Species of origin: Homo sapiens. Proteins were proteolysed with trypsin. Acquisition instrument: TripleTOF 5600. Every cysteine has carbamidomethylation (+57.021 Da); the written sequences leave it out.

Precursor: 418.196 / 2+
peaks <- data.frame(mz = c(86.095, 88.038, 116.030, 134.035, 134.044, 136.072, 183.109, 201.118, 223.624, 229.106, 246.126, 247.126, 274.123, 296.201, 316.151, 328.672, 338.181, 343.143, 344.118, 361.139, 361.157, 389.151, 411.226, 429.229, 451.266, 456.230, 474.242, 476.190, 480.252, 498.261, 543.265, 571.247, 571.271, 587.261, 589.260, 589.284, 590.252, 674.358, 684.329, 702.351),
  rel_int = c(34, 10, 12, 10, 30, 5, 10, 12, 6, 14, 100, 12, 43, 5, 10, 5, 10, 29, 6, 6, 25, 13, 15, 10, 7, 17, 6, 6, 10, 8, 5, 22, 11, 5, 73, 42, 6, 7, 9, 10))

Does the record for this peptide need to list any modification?
No, none.

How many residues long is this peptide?
It contains 7 residues.

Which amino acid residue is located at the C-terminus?
Aspartate, symbol D.

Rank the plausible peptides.
CISIDLD (0.99)

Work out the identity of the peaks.
86.095 (immonium L/I), 88.038 (immonium D), 134.044 (y1), 246.126 (a2), 247.126 (y2), 274.123 (b2), 316.151 (internal-SID), 343.143 (b3-18), 361.157 (b3), 456.230 (b4-18), 474.242 (b4), 571.247 (b5-18), 589.260 (b5), 674.358 (a6), 684.329 (b6-18), 702.351 (b6)

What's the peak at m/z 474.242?
That's b4 at m/z 474.242, in other words the first 4 residues (CISI), charge 1+.

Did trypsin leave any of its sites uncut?
No, none.

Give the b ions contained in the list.
b2, b3, b4, b5 and b6.

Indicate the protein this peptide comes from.
Gremlin-1 (GREM1, O60565), residues 178 to 184.